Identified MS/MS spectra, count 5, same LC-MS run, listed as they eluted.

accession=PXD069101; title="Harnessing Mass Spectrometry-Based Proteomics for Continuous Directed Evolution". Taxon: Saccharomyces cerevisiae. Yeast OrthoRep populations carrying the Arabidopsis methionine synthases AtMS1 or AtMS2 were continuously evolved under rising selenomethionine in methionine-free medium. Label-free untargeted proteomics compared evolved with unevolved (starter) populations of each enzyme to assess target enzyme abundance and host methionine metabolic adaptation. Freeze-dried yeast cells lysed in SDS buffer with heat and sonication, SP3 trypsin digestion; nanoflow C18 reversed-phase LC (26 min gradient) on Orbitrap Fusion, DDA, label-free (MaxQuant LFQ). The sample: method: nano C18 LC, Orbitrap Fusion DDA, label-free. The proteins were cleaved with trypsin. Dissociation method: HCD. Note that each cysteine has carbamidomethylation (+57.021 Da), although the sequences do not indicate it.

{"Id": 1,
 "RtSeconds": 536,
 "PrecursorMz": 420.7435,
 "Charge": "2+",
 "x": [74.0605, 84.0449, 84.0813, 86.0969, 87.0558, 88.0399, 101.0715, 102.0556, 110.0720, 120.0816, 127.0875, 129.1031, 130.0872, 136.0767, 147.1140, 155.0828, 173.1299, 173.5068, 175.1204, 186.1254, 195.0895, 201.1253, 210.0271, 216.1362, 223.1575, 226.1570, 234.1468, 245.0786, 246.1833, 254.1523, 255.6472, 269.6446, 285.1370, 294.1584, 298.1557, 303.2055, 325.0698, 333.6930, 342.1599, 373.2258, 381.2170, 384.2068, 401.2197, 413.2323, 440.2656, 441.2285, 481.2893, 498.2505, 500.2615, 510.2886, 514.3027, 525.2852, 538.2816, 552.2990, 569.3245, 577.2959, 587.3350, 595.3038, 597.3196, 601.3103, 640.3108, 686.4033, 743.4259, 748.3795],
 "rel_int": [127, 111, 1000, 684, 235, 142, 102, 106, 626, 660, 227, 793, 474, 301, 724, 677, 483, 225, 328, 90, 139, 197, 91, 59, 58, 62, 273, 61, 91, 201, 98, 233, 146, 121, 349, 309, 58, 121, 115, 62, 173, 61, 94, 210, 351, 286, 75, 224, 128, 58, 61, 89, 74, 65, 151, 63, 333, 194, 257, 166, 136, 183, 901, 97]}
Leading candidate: PGVFHGVK
Estimated probability: 99%
Modified residues: none | Formula: C40H61N11O9 | Order not shown by the fragments: none
Interpreted peaks:
imm K-NH3 84.0813
imm H 110.0720
imm F 120.0816
a2 127.0875
y1-H2O 129.1031
y1-NH3 130.0872
y1 147.1140
b2 155.0828
int(HG) 195.0895
a3 226.1570
y2 246.1833
b3 254.1523
b5^2 269.6446
int(FH) 285.1370
int(HGV) 294.1584
b6^2 298.1557
y3 303.2055
int(FHG) 342.1599
a4 373.2258
int(VFH) 384.2068
b4 401.2197
y4 440.2656
int(GVFH) 441.2285
a5 510.2886
b5 538.2816
b6-H2O 577.2959
y5 587.3350
b6 595.3038
y6 686.4033
y7 743.4259

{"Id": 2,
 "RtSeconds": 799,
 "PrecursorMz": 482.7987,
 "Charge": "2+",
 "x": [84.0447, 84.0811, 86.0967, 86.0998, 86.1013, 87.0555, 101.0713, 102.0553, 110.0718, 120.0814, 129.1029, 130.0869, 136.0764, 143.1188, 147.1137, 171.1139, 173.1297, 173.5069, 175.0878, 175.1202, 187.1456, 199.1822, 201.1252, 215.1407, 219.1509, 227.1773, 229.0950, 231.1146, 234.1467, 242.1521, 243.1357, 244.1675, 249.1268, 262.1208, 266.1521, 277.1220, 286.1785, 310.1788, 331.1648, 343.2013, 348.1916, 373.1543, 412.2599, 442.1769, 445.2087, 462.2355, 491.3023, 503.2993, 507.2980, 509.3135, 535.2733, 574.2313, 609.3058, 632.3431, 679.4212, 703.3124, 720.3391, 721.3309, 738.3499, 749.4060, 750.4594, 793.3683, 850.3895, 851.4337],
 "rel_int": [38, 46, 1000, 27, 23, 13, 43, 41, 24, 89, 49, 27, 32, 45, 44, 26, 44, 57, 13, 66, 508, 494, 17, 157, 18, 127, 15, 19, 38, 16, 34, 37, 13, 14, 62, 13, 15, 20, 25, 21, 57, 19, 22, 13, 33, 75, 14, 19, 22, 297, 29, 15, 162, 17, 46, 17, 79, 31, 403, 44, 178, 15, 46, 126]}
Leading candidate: TLAGIPPAPK
Estimated probability: 99%
Modified residues: none | Formula: C45H77N11O12 | Order not shown by the fragments: T1-L2, P7-A8
Interpreted peaks:
imm K-NH3 84.0811
imm L/I 86.0967
y1-H2O 129.1029
y1-NH3 130.0869
int(GI-CO) 143.1188
y1 147.1137
int(GI) 171.1139
a2 187.1456
b2 215.1407
int(LAG) 242.1521
y2 244.1675
int(PPA) 266.1521
b3 286.1785
b4 343.2013
y4 412.2599
y5 509.3135
y7 679.4212
y8 750.4594

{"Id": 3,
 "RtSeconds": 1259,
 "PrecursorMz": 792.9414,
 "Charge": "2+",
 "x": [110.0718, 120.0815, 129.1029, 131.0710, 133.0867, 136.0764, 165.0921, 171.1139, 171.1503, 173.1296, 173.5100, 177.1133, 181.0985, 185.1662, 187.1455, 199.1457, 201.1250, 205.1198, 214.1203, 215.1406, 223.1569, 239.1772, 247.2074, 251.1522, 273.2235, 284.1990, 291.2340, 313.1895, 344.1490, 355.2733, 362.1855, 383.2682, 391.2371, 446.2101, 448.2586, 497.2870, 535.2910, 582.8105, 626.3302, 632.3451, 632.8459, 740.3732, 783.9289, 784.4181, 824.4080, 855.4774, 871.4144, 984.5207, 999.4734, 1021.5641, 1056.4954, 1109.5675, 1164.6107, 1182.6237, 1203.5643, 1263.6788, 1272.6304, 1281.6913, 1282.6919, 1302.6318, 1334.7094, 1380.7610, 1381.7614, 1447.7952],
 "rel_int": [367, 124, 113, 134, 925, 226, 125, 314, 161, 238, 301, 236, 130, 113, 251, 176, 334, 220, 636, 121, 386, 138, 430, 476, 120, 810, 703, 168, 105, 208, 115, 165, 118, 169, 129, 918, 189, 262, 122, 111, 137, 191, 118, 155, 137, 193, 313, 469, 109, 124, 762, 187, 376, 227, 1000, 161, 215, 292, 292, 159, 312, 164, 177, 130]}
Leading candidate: TVIFTHGVEPTVVVS
Estimated probability: 85%
Modified residues: none | Formula: C73H117N17O22 | Order not shown by the fragments: T1-V2, I3-V8, P10-T11, V14-S15
Interpreted peaks:
imm H 110.0718
imm F 120.0815
a2 173.1296
b2 201.1250
y2 205.1198
b11-H2O^2 582.8105
b12-H2O^2 632.3451
b12-H2O^2+i 632.8459
precursor-H2O^2 783.9289
b8 855.4774
b9 984.5207
b11-H2O 1164.6107
b11 1182.6237
b12-H2O 1263.6788
b12 1281.6913
b12+i 1282.6919
b13 1380.7610
b13+i 1381.7614

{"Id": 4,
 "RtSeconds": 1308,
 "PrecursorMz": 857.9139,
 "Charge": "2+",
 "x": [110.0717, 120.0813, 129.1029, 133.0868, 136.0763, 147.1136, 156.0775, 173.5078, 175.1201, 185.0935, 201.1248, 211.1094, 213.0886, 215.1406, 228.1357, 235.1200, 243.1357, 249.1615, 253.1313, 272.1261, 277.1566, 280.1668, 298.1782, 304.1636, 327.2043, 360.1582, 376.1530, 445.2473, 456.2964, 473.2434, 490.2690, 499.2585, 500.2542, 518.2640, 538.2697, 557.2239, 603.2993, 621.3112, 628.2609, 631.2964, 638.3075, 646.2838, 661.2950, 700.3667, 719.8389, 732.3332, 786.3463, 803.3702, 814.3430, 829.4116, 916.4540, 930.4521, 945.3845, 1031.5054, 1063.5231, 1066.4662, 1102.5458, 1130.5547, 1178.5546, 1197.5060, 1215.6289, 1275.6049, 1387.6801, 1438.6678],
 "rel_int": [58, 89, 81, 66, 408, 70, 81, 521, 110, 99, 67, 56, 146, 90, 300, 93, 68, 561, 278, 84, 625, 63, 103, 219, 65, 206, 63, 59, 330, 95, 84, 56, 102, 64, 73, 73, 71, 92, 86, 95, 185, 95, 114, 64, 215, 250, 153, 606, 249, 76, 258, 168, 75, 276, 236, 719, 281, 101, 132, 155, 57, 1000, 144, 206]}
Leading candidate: IYYPDFIAANQDER
Estimated probability: 99%
Modified residues: none | Formula: C78H111N19O25 | Order not shown by the fragments: I1-Y2, N10-D12
Interpreted peaks:
imm F 120.0813
imm Y 136.0763
y1 175.1201
int(PD-CO) 185.0935
int(PD) 213.0886
a2 249.1615
b2 277.1566
y2 304.1636
int(PDF) 360.1582
int(YPD) 376.1530
int(PDFI) 473.2434
y11^2 638.3075
y5 661.2950
y12^2 719.8389
y6 732.3332
y7-NH3 786.3463
y7 803.3702
y8 916.4540
y9 1063.5231
y10 1178.5546
y11 1275.6049
y12 1438.6678

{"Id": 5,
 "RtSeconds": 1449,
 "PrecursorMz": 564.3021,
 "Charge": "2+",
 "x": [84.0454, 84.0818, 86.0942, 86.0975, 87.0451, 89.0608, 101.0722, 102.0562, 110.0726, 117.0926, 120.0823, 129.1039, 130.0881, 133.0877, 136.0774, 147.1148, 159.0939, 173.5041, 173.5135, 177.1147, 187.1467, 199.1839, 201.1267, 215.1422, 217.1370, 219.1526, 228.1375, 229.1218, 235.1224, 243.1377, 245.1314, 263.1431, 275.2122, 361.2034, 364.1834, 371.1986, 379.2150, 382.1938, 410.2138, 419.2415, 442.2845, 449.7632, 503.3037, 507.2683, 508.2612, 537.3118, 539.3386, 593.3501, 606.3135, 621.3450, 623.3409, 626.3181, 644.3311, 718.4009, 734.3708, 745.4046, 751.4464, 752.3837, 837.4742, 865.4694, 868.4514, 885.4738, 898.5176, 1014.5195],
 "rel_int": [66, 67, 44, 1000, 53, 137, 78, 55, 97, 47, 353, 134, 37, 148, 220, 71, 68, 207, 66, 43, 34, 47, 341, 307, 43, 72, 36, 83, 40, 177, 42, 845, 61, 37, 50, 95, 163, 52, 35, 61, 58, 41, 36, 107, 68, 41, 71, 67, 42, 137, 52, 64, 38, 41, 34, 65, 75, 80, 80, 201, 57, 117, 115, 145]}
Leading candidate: IEQLHPFPF
Estimated probability: 99%
Modified residues: none | Formula: C56H78N12O13 | Order not shown by the fragments: P8-F9
Interpreted peaks:
imm E-H2O 84.0454
imm L/I 86.0975
imm Q 101.0722
imm E 102.0562
imm H 110.0726
imm F 120.0823
a2 215.1422
int(HP) 235.1224
b2 243.1377
y2-H2O 245.1314
y2 263.1431
b3 371.1986
y6^2 379.2150
int(HPF) 382.1938
y3 410.2138
y4 507.2683
int(EQLH) 508.2612
a5 593.3501
b5 621.3450
y5 644.3311
b6 718.4009
a7 837.4742
b7 865.4694
y7-NH3 868.4514
y7 885.4738
y8 1014.5195